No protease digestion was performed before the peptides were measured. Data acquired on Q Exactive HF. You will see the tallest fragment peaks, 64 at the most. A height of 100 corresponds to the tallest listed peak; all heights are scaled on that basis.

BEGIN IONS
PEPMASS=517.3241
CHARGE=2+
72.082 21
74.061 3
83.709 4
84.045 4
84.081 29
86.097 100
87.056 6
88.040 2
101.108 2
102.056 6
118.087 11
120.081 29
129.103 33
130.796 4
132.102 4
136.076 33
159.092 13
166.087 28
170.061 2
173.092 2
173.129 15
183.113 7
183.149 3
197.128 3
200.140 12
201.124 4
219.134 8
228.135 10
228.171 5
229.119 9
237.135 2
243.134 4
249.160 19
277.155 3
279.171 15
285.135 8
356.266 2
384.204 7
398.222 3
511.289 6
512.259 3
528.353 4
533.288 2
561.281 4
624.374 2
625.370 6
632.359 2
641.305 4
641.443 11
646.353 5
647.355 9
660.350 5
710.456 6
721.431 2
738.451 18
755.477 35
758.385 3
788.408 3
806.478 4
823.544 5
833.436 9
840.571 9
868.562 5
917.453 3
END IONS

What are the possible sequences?
KVKTALNLF (very high)

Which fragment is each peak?
166.09 = y1, 279.17 = y2, 806.48 = y7, 228.17 = b2, 356.27 = b3, 528.35 = b5, 755.48 = b7, 868.56 = b8, 738.45 = b7-NH3, 101.11 = a1, 840.57 = a8, 173.09 = TA internal, 200.14 = LN-CO internal, 228.14 = LN internal, 72.08 = immonium V, 74.06 = immonium T, 84.08 = immonium K-NH3, 86.10 = immonium L/I, 87.06 = immonium N, 120.08 = immonium F

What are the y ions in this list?
y1, y2 and y7.

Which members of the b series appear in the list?
b2, b3, b5, b7 and b8.

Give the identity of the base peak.
You are looking at immonium L/I at m/z 86.097, which corresponds to the immonium ion of leucine or isoleucine.